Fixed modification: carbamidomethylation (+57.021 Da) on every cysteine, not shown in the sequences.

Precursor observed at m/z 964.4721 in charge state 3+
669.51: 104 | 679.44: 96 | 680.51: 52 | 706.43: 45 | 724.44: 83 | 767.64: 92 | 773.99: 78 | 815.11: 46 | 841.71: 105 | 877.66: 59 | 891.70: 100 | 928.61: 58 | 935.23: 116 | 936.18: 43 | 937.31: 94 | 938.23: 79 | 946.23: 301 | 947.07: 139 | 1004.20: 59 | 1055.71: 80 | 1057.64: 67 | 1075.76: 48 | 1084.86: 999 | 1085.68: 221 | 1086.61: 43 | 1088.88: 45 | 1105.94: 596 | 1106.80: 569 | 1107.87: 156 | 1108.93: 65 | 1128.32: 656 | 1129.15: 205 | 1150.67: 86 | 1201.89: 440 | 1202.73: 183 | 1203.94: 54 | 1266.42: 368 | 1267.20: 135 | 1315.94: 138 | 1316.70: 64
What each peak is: 669.51 (y13^2+); 706.43 (b6-18); 724.44 (b6); 877.66 (y25^3+); 891.70 (y17^2+); 935.23 (y18^2+); 1055.71 (y10); 1084.86 (y21^2+); 1128.32 (y22^2+); 1201.89 (y23^2+); 1266.42 (y24^2+); 1315.94 (y25^2+)
Likeliest peptide: FNVEFSPMASPAFEPGKPGEDAIQVAR
Probability: 90%
Mods: none
Molecular formula: C130H195N33O40S
Error: -0.5 ppm
Bonds covered: 9 of 26
Protein match: Exosome complex component RRP45 (CHLRE_03g175000v5, A0A2K3DXB8)
Location: 82-108
Observed mass: 2890.394 Da

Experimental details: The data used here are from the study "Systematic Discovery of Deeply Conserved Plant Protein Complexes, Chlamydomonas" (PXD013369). Derived from Chlamydomonas reinhardtii. Sample conditions: run type: fraction series; strain: UTEX 2337 (cell wall-less); material: whole cells; extract: nuclear extract (CelLytic PN kit); method: size exclusion fractionation (BioSep-SEC-s4000), Orbitrap Fusion; fraction: 27. Enzyme: trypsin. Low-resolution MS/MS; allow 0.5 m/z on fragment masses.